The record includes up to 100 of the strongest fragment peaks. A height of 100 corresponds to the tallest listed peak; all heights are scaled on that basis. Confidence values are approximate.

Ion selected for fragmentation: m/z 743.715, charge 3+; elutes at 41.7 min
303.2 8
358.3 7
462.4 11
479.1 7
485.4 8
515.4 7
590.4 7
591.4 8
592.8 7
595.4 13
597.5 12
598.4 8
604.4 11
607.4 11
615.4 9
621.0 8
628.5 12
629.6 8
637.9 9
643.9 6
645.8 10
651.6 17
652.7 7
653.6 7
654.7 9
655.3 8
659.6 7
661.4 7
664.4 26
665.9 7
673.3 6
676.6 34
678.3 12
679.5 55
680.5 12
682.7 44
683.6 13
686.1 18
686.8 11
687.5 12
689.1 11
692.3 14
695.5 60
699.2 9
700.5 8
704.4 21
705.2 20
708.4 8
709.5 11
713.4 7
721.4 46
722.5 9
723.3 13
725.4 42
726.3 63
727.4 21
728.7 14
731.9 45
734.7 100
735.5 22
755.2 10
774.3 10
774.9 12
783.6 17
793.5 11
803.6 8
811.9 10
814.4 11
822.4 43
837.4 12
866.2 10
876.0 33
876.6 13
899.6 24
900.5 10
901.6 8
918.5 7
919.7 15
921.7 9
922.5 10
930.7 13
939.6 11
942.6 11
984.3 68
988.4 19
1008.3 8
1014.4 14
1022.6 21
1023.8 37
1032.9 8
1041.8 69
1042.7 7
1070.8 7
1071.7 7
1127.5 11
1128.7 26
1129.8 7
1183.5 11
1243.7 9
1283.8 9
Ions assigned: 479.1 is y4, 607.4 is y5 +K, 664.4 is y6 +G, 721.4 is y7 +G, 822.4 is y8 +T, 1022.6 is y10 +TV, 682.7 is y20^3+, 604.4 is b12^2+, 755.2 is b15^2+ +TVT, 783.6 is b16^2+ +G, 811.9 is b17^2+ +G, 876.0 is b18^2+ +K, 919.7 is b19^2+ +S, 984.3 is b20^2+ +E, 1041.8 is b21^2+ +D, 590.4 is y5-NH3, 704.4 is y14^2+ or b14^2+, 722.5 is y7 iso1
Candidates:
1. LAPPKEVSQASVTVTGGKSEDE | confident
Modified residues: none
Elemental formula: C94H157N25O37
Matched intensity: 28%
Cleavages seen: 10 of 21
Protein match: SH3 domain-binding glutamic acid-rich-like protein (A0A8W8J2U6)
Order not shown by the fragments: L1-A2, P3-V12, T13-V14

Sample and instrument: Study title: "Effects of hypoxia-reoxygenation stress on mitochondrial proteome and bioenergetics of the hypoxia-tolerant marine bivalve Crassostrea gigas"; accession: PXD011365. The sample derives from Magallana gigas. The sample: material: gill mitochondria. The peptides result from digestion with trypsin. Fragmentation technique: CID. MS2 resolution: low (0.5 m/z tolerance).